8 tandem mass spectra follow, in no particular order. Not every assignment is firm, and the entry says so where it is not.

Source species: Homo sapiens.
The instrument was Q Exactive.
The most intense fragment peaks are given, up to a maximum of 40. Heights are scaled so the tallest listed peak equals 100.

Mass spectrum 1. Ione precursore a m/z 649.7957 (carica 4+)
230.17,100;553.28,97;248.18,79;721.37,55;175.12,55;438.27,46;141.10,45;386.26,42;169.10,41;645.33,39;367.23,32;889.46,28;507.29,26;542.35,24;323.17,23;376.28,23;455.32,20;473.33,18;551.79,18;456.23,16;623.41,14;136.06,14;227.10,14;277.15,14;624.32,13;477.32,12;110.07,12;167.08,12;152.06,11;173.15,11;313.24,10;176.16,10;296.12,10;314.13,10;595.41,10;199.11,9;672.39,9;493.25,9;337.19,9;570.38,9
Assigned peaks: nothing assigned
Top hit: no reliable match

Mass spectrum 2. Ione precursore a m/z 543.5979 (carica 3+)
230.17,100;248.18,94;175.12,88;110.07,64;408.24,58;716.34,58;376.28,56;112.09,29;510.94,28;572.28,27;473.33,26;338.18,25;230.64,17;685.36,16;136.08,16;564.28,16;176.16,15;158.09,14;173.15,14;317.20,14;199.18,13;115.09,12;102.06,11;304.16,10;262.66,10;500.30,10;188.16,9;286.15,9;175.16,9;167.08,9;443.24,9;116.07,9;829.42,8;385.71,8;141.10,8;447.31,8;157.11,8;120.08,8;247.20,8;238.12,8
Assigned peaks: 230.17 [whole tag]; 175.12 [y1]; 408.24 [y6++]; 716.34 [b5-H3PO4]; 112.09 [immonium R-NH3]; 510.94 [precursor-H3PO4+++]; 572.28 [y4-NH3]; 230.64 [y3++]; 685.36 [y5-NH3]; 158.09 [y1-NH3]; 317.20 [b1]; 102.06 [immonium E]; 304.16 [y2]; 286.15 [y2-H2O]; 443.24 [y3-NH3]; 829.42 [b6-H3PO4]; 157.11 [y1-H2O]
Top hit: [+229.1629]-SQS[+79.9663]SDLLERER
Estimated confidence: low, 50%
Next best: [+229.1629]-SQSS[+79.9663]DLLERER (very low, 35%); [+229.1629]-S[+79.9663]QSSDLLERER (very low, 15%)
Too few site-determining ions to place the modification firmly.

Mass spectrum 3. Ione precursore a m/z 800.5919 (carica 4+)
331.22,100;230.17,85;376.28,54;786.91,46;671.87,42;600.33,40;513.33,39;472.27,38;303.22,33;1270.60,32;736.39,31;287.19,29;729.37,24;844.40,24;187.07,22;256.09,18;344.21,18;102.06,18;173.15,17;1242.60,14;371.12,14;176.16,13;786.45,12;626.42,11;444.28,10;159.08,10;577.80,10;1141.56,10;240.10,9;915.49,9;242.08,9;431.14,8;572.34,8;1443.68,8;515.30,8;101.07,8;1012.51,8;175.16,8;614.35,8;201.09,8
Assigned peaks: nothing assigned
Top hit: unassigned

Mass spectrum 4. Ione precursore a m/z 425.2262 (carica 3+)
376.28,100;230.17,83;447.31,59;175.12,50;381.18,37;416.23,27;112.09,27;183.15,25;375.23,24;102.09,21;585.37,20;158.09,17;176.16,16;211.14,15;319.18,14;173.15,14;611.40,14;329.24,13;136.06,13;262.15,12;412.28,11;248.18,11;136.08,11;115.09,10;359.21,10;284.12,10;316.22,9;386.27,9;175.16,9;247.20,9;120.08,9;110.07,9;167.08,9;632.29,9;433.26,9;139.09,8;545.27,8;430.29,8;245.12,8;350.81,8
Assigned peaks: nothing assigned
Top hit: unidentified

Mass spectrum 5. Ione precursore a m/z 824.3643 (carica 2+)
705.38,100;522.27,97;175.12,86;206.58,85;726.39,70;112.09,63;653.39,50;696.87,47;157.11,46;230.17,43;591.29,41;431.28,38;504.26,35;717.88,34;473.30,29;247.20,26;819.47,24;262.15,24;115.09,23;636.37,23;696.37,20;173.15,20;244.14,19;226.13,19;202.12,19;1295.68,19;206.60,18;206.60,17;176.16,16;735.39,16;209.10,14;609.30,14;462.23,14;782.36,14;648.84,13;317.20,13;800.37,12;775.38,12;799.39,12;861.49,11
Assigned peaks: 522.27 [y4]; 175.12 [y1]; 112.09 [immonium R-NH3]; 157.11 [y1-H2O]; 230.17 [whole tag]; 591.29 [y5-H3PO4]; 504.26 [y4-H2O]; 262.15 [y2]; 636.37 [b3]; 244.14 [y2-H2O]; 317.20 [b1]; 775.38 [precursor-H3PO4++]; 861.49 [b5-H3PO4]
Top hit: [+229.1629]-SYRS[+79.9663]RS[+79.9663]YPSR
Estimated confidence: low, 55%
Next best: [+229.1629]-SYRS[+79.9663]RSYPS[+79.9663]R (very low, 25%); [+229.1629]-SYRSRS[+79.9663]YPS[+79.9663]R (very low, 10%)
Too few site-determining ions to place the modification firmly.

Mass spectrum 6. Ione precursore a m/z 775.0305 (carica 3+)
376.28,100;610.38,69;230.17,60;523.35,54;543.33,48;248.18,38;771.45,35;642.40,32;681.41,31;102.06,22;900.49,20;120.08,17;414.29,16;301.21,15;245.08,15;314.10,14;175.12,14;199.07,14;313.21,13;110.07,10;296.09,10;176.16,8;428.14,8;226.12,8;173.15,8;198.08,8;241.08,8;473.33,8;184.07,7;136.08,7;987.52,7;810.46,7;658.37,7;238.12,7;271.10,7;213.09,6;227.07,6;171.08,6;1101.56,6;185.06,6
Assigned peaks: 376.28 [y1]; 610.38 [y3]; 230.17 [whole tag]; 523.35 [y2]; 543.33 [b3]; 771.45 [b5]; 642.40 [b4]; 681.41 [y4]; 102.06 [immonium E]; 900.49 [b6]; 120.08 [immonium F]; 414.29 [b2]; 301.21 [b1]; 245.08 [int. ED]; 987.52 [b7]; 810.46 [y5]; 227.07 [int. ED-H2O]; 1101.56 [b8]
Top hit: [+229.1629]-ALEVEESNS[+79.9663]EDEASFK[+229.1629] selected as M+1
Estimated confidence: high, 95%
Share of listed intensity explained: 72% | Residues whose order the peaks leave open: S9-D11

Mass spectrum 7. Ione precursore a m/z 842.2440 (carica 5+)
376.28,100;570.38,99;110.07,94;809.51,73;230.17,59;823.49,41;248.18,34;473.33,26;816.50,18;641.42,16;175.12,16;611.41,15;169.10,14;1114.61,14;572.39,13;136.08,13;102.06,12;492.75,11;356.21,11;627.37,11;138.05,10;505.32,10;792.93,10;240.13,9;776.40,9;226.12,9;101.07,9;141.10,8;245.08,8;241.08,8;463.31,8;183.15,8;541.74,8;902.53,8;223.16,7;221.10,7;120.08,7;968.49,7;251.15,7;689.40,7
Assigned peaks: nothing assigned
Top hit: unidentified

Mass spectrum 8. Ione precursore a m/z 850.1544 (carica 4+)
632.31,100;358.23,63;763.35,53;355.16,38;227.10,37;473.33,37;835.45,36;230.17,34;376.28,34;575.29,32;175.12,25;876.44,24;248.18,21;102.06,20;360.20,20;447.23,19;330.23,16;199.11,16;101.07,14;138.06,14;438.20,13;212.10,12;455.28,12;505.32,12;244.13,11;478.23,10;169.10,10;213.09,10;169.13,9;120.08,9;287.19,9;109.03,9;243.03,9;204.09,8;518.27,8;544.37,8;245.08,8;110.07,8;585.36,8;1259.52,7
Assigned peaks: nothing assigned
Top hit: unassigned